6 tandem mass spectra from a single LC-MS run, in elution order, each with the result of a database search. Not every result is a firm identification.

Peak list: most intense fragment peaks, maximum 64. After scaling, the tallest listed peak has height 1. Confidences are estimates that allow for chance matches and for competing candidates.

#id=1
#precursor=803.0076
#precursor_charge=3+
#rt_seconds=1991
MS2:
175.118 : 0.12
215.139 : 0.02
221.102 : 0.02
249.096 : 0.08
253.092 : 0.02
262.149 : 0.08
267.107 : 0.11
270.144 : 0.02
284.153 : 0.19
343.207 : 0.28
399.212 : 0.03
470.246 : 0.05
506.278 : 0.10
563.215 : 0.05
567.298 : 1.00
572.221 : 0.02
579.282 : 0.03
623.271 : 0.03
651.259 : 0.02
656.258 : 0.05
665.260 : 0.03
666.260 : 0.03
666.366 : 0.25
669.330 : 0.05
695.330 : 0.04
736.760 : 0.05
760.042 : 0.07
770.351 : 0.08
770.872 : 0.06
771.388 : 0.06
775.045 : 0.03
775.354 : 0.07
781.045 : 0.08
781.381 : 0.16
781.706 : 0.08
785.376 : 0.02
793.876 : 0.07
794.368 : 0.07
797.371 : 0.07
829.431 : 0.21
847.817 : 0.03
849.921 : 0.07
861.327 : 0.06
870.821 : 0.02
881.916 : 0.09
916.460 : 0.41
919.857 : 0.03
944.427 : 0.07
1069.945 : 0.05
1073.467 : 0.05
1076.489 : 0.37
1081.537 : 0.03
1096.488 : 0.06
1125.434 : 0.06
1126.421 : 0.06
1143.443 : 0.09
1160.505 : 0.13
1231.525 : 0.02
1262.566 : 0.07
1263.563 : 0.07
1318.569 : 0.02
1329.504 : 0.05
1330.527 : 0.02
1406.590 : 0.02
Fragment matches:
175.118  y1+ +R
262.149  y2+ +S
399.212  y3+ +H
470.246  y4+ +A
567.298  y5+ +P
284.153  y5++
666.366  y6+ +V
829.431  y7+ +Y
916.460  y8+ +S
1076.489  y9+ +C(cam)
1262.566  y10+ +W
1069.945  y17++
267.107  b2+ +EH
1143.443  b9+
572.221  b9++
1329.504  b10+ +W
665.260  b10++
919.857  b14++
623.271  y10-NH3++
249.096  b2-H2O+
666.260  b5-H2O+
1125.434  b9-H2O+
1126.421  b9-NH3+
563.215  b9-H2O++
656.258  b10-H2O++
736.760  b11-NH3++
861.327  b13-H2O++
1263.563  y10+ isotope
Possible identities:
* EHKEC(cam)SENEWC(cam)SYVPAHSR picked at isotope +2	0.99

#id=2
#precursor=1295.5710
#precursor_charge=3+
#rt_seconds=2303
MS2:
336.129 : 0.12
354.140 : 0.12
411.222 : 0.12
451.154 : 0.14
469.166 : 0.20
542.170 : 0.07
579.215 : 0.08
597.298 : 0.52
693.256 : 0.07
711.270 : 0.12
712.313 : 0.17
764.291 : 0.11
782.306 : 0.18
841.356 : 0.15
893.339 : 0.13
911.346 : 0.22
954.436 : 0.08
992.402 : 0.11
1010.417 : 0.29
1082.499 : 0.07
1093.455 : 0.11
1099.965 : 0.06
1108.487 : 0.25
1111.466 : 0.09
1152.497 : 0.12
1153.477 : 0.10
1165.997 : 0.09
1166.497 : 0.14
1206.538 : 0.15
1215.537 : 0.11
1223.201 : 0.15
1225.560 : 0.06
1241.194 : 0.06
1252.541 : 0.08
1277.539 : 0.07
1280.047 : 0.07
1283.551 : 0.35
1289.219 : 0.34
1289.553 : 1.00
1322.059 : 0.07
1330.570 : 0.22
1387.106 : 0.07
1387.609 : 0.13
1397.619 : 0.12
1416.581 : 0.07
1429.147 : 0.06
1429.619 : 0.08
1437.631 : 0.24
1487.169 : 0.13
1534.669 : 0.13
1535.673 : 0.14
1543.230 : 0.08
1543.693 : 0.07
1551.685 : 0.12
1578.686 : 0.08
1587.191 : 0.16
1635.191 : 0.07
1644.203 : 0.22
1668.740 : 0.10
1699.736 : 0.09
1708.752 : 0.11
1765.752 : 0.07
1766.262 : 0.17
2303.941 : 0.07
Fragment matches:
411.222  y3+ +YTK
597.298  y5+ +GE
712.313  y6+ +D
841.356  y7+ +E
954.436  y8+ +I
1082.499  y10+ +GA
1283.551  y12+ +NS
1397.619  y13+ +N
1534.669  y14+ +H
1108.487  y20++
1165.997  y21++ +D
1215.537  y22++ +V
1280.047  y23++ +E
1330.570  y24++ +T
1387.106  y25++ +I
1437.631  y26++ +T
1487.169  y27++ +V
1551.685  y28++ +E
1587.191  y29++ +A
1765.752  y32++ +DQN
1223.201  y33+++ +H
354.140  b3+ +ESH
469.166  b4+ +D
711.270  b6+ +QN
782.306  b7+ +A
911.346  b8+ +E
1010.417  b9+ +V
1111.466  b10+ +T
1668.740  b15+
1644.203  b30++
1152.497  y11-NH3+
1099.965  y20-NH3++
1322.059  y24-NH3++
1429.147  y26-NH3++
1578.686  y29-NH3++
1699.736  y31-NH3++
336.129  b3-H2O+
451.154  b4-H2O+
579.215  b5-H2O+
693.256  b6-H2O+
764.291  b7-H2O+
893.339  b8-H2O+
992.402  b9-H2O+
1093.455  b10-H2O+
1206.538  b11-H2O+
1535.673  b14-H2O+
1166.497  b21-H2O++
1635.191  b30-H2O++
1289.219  p-H2O+++
1289.553  p-NH3+++
1387.609  y25++ isotope
1766.262  y32++ isotope
Possible identities:
* ESHDQNAEVTITEVDSTQNNHHNNSGAIEDGEYTK picked at isotope +1	0.99

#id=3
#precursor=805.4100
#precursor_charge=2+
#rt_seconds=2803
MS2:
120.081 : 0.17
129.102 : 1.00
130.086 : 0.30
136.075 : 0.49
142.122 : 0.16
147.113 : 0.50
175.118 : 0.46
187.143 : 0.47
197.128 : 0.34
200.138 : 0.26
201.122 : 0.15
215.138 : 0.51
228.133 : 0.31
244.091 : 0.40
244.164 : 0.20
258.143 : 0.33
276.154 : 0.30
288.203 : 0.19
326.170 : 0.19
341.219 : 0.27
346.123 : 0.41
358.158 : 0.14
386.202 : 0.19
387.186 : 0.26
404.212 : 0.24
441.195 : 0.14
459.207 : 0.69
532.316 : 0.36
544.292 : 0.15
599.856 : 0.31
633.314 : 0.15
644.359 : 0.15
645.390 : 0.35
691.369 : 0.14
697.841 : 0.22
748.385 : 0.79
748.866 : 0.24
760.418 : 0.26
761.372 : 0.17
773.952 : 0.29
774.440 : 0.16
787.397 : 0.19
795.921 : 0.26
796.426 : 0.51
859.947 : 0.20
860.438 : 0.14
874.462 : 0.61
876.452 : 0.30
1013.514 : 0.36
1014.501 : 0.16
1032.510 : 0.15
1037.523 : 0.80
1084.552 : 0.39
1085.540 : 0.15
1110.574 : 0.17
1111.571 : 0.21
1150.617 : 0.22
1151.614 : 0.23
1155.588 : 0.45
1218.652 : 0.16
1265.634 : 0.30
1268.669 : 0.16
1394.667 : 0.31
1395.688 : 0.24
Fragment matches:
147.113  y1+ +K
276.154  y2+ +E
404.212  y3+ +Q
645.390  y5+ +IK
760.418  y6+ +D
874.462  y7+ +N
1037.523  y8+ +Y
1265.634  y10+ +DL
633.314  y10++
1394.667  y11+ +E
697.841  y11++
215.138  b2+ +LT
459.207  b4+ +ED
129.102  y1-H2O+
130.086  y1-NH3+
258.143  y2-H2O+
386.202  y3-H2O+
387.186  y3-NH3+
197.128  b2-H2O+
326.170  b3-H2O+
441.195  b4-H2O+
187.143  a2+
346.123  int. TED
358.158  int. EDL
136.075  immonium Y
Possible identities:
* LTEDLYNDIKQEK picked at isotope +1	0.99

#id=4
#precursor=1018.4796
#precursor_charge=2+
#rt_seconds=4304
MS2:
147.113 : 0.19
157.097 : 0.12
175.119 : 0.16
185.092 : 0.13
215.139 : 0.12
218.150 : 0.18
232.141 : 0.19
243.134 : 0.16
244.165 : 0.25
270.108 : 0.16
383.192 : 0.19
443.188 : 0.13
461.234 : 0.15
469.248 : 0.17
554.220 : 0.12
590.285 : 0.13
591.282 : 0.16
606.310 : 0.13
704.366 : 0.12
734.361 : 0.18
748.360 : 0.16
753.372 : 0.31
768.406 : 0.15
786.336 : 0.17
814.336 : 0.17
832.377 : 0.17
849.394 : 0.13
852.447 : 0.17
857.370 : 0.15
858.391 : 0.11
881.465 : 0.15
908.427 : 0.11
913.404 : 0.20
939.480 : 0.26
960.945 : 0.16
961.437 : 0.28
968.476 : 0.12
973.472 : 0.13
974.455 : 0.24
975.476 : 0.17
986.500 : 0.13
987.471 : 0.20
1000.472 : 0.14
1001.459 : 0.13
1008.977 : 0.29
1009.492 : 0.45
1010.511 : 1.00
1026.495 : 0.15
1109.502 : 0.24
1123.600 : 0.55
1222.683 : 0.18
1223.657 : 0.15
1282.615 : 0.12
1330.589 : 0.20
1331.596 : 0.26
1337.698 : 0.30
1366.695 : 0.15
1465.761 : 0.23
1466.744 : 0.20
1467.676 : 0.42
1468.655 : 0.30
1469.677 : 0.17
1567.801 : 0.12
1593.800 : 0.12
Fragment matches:
147.113  y1+ +K
218.150  y2+ +A
461.234  y4+ +NE
590.285  y5+ +E
1330.589  y11+
960.945  y17++
383.192  b4+
704.366  b7+ +IAH
987.471  b10-H2O+
1008.977  p-NH3++
591.282  y5+ isotope
1331.596  y11+ isotope
Possible identities:
* LPGDIAHSVDEFYENEAK picked at isotope +2	0.80
* another sequence or form	0.20

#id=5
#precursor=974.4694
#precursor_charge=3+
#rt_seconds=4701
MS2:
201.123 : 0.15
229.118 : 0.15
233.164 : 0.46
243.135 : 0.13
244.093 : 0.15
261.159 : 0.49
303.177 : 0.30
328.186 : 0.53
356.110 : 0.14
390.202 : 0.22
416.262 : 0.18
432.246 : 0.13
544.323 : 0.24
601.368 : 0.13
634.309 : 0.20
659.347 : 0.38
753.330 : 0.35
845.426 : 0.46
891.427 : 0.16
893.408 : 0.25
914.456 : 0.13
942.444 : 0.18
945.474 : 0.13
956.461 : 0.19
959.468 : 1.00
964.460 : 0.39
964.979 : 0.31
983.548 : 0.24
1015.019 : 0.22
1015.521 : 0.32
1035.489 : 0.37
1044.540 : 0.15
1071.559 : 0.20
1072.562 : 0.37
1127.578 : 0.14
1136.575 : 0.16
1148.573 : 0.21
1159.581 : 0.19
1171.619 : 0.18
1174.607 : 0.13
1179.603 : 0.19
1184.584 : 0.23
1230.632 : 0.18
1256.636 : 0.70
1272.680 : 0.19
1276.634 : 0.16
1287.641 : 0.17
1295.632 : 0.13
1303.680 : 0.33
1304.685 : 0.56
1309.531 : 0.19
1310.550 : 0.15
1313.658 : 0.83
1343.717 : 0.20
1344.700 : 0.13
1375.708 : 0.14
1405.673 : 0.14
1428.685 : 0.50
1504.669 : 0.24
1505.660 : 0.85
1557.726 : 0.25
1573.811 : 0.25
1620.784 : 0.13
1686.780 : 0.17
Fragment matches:
601.368  y5+
983.548  y9+
1171.619  y11+ +ST
1272.680  y12+ +T
1343.717  y13+ +A
1015.019  y19++
1071.559  y20++ +I
1179.603  y22++ +SE
1287.641  y24++ +DT
244.093  b3+ +DAG
1127.578  y21-NH3++
1015.521  y19++ isotope
Possible identities:
* DAGTDTSEITYVNAHATSTPLGDAIELR picked at isotope +3	0.75
* DAGTDTSEITYVN(deam)AHATSTPLGDAIELR picked at isotope +2	0.15

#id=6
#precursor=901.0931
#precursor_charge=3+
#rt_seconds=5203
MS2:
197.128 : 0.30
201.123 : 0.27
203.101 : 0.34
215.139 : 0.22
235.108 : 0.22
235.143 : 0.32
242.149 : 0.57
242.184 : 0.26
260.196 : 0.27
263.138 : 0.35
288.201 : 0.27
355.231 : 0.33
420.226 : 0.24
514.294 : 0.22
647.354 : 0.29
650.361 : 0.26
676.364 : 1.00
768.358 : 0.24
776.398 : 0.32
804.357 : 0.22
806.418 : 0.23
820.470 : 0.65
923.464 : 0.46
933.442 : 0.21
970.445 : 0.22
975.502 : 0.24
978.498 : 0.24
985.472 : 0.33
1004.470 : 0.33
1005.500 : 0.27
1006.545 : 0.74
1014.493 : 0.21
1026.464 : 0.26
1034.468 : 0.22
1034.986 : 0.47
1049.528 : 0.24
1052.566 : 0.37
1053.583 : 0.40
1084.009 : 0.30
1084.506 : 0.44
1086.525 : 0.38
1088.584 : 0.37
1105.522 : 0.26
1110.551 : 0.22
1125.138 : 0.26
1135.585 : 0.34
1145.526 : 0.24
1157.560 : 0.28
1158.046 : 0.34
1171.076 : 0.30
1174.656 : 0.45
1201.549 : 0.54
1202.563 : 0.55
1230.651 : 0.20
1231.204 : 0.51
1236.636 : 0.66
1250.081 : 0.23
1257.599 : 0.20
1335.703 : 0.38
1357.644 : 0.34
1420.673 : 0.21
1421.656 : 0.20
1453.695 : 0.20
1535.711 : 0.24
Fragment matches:
260.196  y2+ +LK
420.226  y3+ +C(cam)
647.354  y5+ +NL
776.398  y6+ +E
923.464  y7+ +F
1086.525  y8+ +Y
1201.549  y9+ +D
1357.644  y11+ +GV
970.445  y16++
1034.468  y17++ +Q
1084.009  y18++ +V
1250.081  y21++ +GQF
203.101  b2+ +TT
1145.526  b10+
242.184  y2-H2O+
1084.506  y18++ isotope
Possible identities:
* TTGQFVQFVDAQGVDYFENLC(cam)LK + a sodium ion in place of a proton (+21.982 Da) (site open)	0.90

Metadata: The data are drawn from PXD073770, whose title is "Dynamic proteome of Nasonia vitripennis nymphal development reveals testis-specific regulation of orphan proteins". The sample derives from Nasonia vitripennis. enzyme=trypsin. Instrument of acquisition: Q Exactive HF.